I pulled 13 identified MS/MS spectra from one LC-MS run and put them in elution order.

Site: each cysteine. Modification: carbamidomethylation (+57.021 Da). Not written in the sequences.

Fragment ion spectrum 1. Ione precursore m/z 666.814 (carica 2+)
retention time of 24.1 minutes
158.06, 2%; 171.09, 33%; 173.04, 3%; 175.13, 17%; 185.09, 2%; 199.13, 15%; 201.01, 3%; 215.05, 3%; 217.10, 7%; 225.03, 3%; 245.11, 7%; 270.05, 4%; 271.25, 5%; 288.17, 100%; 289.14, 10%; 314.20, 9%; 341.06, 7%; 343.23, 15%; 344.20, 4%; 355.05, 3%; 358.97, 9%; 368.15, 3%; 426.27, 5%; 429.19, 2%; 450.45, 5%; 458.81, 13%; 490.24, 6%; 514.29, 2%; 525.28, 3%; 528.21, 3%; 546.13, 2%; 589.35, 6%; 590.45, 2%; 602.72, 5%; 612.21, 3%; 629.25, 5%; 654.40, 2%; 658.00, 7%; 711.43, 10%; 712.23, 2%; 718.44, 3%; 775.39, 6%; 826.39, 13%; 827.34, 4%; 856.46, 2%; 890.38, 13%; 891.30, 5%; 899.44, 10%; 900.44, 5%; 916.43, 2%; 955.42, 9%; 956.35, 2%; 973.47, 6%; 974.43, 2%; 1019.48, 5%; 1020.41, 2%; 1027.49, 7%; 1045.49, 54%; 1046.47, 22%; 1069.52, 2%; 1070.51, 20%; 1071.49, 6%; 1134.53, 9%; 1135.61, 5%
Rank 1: EASEPMREDIR
Posterior probability: 99%
Fragment assignments: 175.13 y1 | 916.43 y7 | 458.81 y7++ | 1045.49 y8 | 201.01 b2 | 158.06 y1-NH3 | 899.44 y7-NH3 | 270.05 b3-H2O | 173.04 a2 | 288.17 y2 or b3 | 900.44 y7-NH3 M+1 | 1046.47 y8 M+1

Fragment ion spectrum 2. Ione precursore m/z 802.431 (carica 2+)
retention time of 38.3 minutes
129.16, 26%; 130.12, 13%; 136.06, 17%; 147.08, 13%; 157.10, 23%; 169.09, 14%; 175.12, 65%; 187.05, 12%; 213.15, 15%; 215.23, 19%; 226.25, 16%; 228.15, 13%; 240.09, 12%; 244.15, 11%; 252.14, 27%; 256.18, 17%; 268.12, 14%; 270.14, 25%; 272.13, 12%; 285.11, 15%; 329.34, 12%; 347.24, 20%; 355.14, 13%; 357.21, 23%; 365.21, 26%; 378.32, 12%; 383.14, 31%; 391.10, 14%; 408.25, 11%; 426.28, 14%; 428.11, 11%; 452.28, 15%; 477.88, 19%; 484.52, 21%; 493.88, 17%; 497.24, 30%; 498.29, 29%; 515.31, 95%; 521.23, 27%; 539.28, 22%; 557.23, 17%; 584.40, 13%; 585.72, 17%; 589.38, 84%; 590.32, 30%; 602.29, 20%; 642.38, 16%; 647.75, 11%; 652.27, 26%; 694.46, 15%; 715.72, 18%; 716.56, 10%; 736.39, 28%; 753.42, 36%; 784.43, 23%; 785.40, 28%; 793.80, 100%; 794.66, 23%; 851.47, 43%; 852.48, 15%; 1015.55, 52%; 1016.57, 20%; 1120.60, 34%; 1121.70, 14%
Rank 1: RQAKPGDFDLSTLR
Posterior probability: 90%
Fragment assignments: 175.12 y1 | 589.38 y5 | 851.47 y7 | 426.28 y7++ | 1120.60 y10 | 285.11 b2 | 753.42 b7 | 1015.55 b9 | 157.10 y1-H2O | 270.14 y2-H2O | 268.12 b2-NH3 | 736.39 b7-NH3 | 129.16 a1 | 793.80 precursor-H2O++ | 590.32 y5 M+1 | 852.48 y7 M+1 | 1016.57 b9 M+1 | 1121.70 y10 M+1

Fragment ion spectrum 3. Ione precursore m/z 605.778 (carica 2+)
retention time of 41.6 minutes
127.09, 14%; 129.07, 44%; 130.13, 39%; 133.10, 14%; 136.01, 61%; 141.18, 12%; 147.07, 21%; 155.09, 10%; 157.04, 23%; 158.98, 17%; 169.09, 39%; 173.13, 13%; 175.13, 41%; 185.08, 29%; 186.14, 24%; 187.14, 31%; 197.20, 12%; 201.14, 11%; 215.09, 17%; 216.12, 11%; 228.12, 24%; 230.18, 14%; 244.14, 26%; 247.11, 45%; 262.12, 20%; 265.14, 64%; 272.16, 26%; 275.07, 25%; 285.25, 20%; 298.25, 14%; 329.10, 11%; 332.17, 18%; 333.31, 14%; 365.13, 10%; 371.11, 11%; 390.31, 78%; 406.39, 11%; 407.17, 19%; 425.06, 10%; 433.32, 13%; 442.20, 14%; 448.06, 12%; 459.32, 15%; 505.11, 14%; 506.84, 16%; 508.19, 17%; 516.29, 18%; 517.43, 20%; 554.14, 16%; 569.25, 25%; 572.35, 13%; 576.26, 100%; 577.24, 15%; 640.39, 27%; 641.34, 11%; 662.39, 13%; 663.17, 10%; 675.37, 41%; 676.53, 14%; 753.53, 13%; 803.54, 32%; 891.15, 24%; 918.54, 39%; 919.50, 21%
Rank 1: EYDQVWQSR
Posterior probability: 99%
Fragment assignments: 175.13 y1 | 262.12 y2 | 390.31 y3 | 576.26 y4 | 675.37 y5 | 803.54 y6 | 918.54 y7 | 275.07 b2-H2O | 265.14 a2 | 136.01 Y immonium | 158.98 W immonium | 577.24 y4 M+1 | 676.53 y5 M+1 | 919.50 y7 M+1

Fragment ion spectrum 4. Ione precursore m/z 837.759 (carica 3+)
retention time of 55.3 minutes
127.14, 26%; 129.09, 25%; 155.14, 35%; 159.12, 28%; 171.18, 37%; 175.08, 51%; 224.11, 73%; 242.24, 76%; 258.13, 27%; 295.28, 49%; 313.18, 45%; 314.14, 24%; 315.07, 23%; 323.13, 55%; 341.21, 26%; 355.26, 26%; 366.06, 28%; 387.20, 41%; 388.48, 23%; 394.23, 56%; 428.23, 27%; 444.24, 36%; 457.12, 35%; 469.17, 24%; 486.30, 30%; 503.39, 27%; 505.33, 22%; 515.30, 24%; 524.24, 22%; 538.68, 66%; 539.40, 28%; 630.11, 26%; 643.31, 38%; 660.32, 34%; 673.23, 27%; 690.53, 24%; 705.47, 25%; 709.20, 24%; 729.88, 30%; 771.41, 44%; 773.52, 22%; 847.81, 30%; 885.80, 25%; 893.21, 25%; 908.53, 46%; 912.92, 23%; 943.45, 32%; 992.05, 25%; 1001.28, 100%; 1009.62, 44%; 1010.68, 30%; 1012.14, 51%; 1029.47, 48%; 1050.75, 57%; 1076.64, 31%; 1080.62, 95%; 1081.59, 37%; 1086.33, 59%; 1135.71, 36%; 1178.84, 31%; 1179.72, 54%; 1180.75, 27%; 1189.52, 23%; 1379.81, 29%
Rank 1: GPSVAVDTACSSSLVATHQGVQALR
Posterior probability: 99%
Fragment assignments: 175.08 y1 | 643.31 y6 | 771.41 y7 | 908.53 y8 | 1009.62 y9 | 505.33 y9++ | 1080.62 y10 | 1179.72 y11 | 1379.81 y13 | 690.53 y13++ | 893.21 y17++ | 943.45 y18++ | 1001.28 y19++ | 1050.75 y20++ | 1086.33 y21++ | 1135.71 y22++ | 155.14 b2 | 242.24 b3 | 341.21 b4 | 469.17 y4-H2O | 992.05 y19-H2O++ | 224.11 b3-H2O | 394.23 b5-H2O | 127.14 a2 | 1010.68 y9 M+1 | 1081.59 y10 M+1 | 1180.75 y11 M+1

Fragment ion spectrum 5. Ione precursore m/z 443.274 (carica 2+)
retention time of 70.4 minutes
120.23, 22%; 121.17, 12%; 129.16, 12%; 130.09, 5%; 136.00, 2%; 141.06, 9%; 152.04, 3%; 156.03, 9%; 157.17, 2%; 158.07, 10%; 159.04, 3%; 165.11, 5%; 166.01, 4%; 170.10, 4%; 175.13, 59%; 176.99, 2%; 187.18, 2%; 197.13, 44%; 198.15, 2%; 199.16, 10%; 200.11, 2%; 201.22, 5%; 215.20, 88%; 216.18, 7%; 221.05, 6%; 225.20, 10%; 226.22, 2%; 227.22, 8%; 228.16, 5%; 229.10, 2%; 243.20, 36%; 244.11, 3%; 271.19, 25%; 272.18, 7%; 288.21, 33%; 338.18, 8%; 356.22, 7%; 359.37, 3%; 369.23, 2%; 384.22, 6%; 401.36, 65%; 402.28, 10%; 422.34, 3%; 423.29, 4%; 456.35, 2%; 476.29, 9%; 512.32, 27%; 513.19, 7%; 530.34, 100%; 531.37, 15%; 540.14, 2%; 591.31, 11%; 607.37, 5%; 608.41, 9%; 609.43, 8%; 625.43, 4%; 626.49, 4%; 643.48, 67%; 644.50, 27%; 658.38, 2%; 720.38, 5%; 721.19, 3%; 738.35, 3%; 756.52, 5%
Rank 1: ELLEILR
Posterior probability: 98%
Fragment assignments: 175.13 y1 | 288.21 y2 | 401.36 y3 | 530.34 y4 | 643.48 y5 | 756.52 y6 | 243.20 b2 | 356.22 b3 | 158.07 y1-NH3 | 271.19 y2-NH3 | 384.22 y3-NH3 | 512.32 y4-H2O | 625.43 y5-H2O | 225.20 b2-H2O | 338.18 b3-H2O | 215.20 a2 | 402.28 y3 M+1 | 513.19 y4-H2O M+1 | 531.37 y4 M+1 | 644.50 y5 M+1

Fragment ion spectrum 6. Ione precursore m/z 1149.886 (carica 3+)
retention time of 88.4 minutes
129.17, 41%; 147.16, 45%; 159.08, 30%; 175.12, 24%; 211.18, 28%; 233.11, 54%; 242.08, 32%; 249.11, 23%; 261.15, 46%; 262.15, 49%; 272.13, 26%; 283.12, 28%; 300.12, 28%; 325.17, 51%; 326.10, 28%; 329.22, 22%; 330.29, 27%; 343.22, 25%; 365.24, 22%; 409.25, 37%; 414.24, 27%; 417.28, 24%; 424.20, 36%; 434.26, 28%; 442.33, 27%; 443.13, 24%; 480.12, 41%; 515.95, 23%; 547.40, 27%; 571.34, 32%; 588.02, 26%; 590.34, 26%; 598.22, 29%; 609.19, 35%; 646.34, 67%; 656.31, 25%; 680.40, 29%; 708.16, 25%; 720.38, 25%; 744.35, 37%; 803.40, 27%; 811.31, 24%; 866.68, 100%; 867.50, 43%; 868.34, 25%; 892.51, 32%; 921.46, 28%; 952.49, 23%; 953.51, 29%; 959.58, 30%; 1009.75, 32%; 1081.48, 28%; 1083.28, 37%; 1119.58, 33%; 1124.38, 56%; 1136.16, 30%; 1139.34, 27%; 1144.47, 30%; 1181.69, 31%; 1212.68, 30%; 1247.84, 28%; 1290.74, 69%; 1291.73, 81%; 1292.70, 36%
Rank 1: FLSQNM[Oxidation]M[Oxidation]AAEQFTGQPGSTVPLKETIEAFDK
Posterior probability: 90%
Fragment assignments: 147.16 y1 | 262.15 y2 | 409.25 y3 | 480.12 y4 | 609.19 y5 | 952.49 y8 | 1290.74 y11 | 866.68 y16++ | 1009.75 y19++ | 1083.28 y20++ | 953.51 y26+++ | 261.15 b2 | 590.34 b5 | 129.17 y1-H2O | 921.46 y17-H2O++ | 720.38 b6-NH3 | 233.11 a2

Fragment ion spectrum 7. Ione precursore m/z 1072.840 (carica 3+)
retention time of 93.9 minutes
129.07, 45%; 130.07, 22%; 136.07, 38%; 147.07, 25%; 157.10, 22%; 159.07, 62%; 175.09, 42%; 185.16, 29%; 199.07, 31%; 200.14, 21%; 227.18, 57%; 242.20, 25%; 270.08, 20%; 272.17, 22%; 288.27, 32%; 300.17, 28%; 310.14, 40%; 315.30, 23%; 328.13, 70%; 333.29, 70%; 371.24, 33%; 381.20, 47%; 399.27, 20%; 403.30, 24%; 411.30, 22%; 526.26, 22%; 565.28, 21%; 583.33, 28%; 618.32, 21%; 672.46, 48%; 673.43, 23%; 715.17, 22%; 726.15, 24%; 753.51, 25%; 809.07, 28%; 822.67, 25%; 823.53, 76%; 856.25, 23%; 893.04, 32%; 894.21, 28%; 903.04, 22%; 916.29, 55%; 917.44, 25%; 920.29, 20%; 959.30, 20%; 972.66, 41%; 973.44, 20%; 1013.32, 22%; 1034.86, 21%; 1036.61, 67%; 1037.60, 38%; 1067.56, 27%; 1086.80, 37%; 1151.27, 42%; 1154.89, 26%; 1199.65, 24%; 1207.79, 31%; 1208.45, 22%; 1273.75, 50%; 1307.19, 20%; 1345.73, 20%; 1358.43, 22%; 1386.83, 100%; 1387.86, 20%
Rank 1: DTADISDRENVQYHWIQVENMPEIWK
Posterior probability: 90%
Fragment assignments: 147.07 y1 | 333.29 y2 | 672.46 y5 | 1273.75 y10 | 1386.83 y11 | 1034.86 y25+++ | 403.30 b4 | 916.29 b15++ | 972.66 b16++ | 1036.61 b17++ | 1207.79 b20++ | 315.30 y2-H2O | 1199.65 b11-NH3 | 288.27 b3 or y4++ | 136.07 Y immonium | 159.07 W immonium | 673.43 y5 M+1 | 1387.86 y11 M+1

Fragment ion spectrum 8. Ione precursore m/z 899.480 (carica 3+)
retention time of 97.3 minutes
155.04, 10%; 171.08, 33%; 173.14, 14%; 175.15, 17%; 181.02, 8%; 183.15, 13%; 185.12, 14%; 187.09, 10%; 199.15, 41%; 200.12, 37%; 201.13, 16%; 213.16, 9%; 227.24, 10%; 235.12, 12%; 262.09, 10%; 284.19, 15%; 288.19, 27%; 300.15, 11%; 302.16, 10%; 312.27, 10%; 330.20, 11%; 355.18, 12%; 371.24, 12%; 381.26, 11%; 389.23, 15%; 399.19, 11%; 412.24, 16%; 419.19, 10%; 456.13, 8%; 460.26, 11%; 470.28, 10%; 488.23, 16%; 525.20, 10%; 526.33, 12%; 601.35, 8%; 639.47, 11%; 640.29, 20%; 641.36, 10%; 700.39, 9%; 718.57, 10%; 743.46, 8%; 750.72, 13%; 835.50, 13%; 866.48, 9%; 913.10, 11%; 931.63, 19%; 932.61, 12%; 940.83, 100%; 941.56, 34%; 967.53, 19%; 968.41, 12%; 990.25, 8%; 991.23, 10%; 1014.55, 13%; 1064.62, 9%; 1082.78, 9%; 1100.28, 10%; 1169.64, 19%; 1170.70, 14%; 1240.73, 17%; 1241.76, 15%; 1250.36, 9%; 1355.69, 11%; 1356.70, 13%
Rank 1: VVISFATVPGEQLDASDTGAVLTHLR
Posterior probability: 99%
Fragment assignments: 175.15 y1 | 288.19 y2 | 213.16 y3++ | 526.33 y4 | 639.47 y5 | 866.48 y8 | 967.53 y9 | 1169.64 y11 | 1240.73 y12 | 1355.69 y13 | 940.83 y18++ | 990.25 y19++ | 199.15 b2 | 312.27 b3 | 399.19 b4 | 718.57 b7 | 1064.62 y10-H2O | 931.63 y18-H2O++ | 381.26 b4-H2O | 700.39 b7-H2O | 171.08 a2 | 284.19 a3 | 371.24 a4 | 968.41 y9 M+1 | 1170.70 y11 M+1 | 1241.76 y12 M+1

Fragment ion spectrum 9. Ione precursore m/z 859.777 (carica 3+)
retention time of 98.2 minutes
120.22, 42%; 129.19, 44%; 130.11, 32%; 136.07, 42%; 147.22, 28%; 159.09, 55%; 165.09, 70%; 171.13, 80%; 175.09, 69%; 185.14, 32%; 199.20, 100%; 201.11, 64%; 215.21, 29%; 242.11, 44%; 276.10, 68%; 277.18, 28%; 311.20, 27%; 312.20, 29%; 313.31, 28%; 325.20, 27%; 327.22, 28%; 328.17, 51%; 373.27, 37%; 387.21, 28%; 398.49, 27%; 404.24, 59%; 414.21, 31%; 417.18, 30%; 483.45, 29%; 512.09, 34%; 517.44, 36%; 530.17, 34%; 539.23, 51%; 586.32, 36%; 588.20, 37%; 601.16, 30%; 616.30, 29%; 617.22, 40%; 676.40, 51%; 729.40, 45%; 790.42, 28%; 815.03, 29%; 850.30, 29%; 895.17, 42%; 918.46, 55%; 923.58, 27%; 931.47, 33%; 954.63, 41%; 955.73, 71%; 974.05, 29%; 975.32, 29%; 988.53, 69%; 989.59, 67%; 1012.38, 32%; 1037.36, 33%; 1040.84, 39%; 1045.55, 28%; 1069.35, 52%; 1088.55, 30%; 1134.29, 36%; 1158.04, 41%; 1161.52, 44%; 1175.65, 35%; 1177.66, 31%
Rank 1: VVELGGIGPGPHAAM[Oxidation]MLSDLGADVVR
Posterior probability: 85%
Competing matches: VVELGGIGPGPHAAMM[Oxidation]LSDLGADVVR [10%]
The peaks do not settle the modification site.
Fragment assignments (first sequence): 175.09 y1 | 373.27 y3 | 616.30 y6 | 729.40 y7 | 931.47 y9 | 1175.65 y11 | 850.30 y16++ | 586.32 y17+++ | 955.73 y19++ | 1012.38 y20++ | 1040.84 y21++ | 1069.35 y22++ | 199.20 b2 | 328.17 b3 | 1045.55 b22++ | 815.03 b17-H2O++ | 171.13 a2

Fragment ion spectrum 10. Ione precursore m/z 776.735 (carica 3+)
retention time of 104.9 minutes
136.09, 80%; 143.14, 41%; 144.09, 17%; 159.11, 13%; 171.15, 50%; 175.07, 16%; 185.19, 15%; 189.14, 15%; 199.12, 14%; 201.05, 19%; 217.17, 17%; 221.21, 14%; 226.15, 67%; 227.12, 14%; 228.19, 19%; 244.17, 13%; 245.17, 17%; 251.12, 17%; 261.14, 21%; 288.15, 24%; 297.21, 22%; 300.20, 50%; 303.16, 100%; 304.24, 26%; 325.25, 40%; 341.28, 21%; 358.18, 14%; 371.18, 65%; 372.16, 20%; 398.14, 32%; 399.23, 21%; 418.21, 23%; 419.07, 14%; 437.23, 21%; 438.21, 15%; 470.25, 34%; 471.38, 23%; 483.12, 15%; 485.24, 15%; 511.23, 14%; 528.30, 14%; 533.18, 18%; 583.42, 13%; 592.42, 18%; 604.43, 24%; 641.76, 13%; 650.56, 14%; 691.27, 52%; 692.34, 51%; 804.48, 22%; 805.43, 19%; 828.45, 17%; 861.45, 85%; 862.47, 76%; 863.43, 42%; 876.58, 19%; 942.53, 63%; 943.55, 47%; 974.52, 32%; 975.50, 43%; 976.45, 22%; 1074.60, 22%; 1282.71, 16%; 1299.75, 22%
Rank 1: DTYGVSYFIVQIPHIETFAK
Posterior probability: 90%
Fragment assignments: 942.53 y8 | 528.30 y9++ | 592.42 y10++ | 1282.71 y11 | 641.76 y11++ | 975.50 y17++ | 650.56 y17+++ | 217.17 b2 | 437.23 b4 | 201.05 y2-NH3 | 828.45 y7-NH3 | 583.42 y10-H2O++ | 199.12 b2-H2O | 189.14 a2 | 136.09 Y immonium | 943.55 y8 M+1

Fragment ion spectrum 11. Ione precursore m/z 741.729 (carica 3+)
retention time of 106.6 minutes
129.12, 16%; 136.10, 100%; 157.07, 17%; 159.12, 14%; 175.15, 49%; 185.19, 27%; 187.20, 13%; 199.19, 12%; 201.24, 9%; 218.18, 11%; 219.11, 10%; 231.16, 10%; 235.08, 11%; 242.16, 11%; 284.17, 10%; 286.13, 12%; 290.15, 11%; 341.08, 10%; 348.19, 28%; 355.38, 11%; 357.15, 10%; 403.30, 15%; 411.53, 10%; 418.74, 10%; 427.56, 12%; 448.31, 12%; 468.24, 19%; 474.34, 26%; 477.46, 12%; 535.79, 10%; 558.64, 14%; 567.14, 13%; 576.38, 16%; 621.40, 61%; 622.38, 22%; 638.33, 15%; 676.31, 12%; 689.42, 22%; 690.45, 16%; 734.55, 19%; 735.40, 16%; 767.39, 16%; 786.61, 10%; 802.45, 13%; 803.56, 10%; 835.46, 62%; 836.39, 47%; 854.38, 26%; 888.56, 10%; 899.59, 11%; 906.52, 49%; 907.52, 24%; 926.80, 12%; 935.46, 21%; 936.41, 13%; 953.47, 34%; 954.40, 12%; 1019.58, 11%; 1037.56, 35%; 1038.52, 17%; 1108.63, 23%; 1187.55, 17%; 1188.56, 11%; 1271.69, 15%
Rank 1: IAYLGPEGTFTEAALLQMVAK
Posterior probability: 90%
Fragment assignments: 218.18 y2 | 159.12 y3++ | 448.31 y4 | 576.38 y5 | 689.42 y6 | 802.45 y7 | 185.19 b2 | 348.19 b3 | 676.31 b13++ | 888.56 b17++ | 129.12 y1-H2O | 201.24 y2-NH3 | 157.07 a2 | 136.10 Y immonium

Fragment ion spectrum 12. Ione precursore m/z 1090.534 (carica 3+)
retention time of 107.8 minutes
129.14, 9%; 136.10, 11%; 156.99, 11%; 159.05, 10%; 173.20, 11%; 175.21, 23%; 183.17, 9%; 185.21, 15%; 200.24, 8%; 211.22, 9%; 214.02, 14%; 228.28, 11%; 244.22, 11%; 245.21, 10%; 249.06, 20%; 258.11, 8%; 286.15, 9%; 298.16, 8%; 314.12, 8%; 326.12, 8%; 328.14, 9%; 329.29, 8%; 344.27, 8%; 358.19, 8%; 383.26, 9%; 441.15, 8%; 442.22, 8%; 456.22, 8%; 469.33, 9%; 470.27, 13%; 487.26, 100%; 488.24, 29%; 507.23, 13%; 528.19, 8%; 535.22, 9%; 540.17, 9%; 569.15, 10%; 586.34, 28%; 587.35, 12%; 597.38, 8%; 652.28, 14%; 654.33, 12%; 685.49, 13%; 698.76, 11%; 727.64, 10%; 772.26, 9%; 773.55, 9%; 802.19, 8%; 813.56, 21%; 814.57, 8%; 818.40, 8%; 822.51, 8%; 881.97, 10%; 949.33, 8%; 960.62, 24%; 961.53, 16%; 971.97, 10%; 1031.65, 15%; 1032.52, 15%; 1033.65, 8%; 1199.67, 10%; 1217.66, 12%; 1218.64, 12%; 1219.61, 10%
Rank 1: TM[Oxidation]EEYTEIVDKLVGDIEAGEAFQVVPSQR
Posterior probability: 90%
Fragment assignments: 175.21 y1 | 487.26 y4 | 244.22 y4++ | 586.34 y5 | 685.49 y6 | 813.56 y7 | 960.62 y8 | 1031.65 y9 | 1217.66 y11 | 249.06 b2 | 507.23 b4 | 469.33 y4-H2O | 470.27 y4-NH3 | 652.28 b5-H2O | 136.10 Y immonium | 488.24 y4 M+1 | 587.35 y5 M+1 | 814.57 y7 M+1 | 961.53 y8 M+1

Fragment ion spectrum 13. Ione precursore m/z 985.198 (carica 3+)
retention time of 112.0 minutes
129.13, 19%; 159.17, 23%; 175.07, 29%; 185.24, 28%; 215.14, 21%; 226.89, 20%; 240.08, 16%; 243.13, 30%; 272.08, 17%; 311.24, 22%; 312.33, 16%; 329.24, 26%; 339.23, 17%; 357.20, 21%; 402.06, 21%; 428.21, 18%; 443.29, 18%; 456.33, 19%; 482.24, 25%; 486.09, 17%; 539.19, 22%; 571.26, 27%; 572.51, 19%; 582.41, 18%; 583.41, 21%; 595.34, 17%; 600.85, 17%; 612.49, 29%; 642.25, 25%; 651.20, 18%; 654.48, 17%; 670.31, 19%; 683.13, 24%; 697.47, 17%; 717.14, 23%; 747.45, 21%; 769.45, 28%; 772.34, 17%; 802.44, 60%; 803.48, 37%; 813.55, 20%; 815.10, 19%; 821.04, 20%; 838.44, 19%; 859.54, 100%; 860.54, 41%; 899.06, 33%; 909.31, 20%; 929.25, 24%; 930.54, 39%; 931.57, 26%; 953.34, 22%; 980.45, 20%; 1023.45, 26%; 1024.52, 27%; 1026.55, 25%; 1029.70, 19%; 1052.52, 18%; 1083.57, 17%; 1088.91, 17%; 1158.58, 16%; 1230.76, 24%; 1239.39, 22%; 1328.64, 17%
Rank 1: ELAGWLATALTAADGIAVAEVAGPGFVNLR
Posterior probability: 90%
Fragment assignments: 175.07 y1 | 802.44 y7 | 859.54 y8 | 930.54 y9 | 1029.70 y10 | 1158.58 y11 | 1328.64 y13 | 243.13 b2 | 670.31 b6 | 1026.55 b10 | 813.55 b17++ | 539.19 b5-H2O | 215.14 a2 | 159.17 W immonium | 803.48 y7 M+1 | 860.54 y8 M+1 | 931.57 y9 M+1

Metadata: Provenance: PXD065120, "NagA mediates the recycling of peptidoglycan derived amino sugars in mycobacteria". The sample was taken from Mycolicibacterium smegmatis. The digestion used trypsin. Analysis was carried out on Orbitrap Fusion. MS2 resolution: low (0.5 m/z tolerance).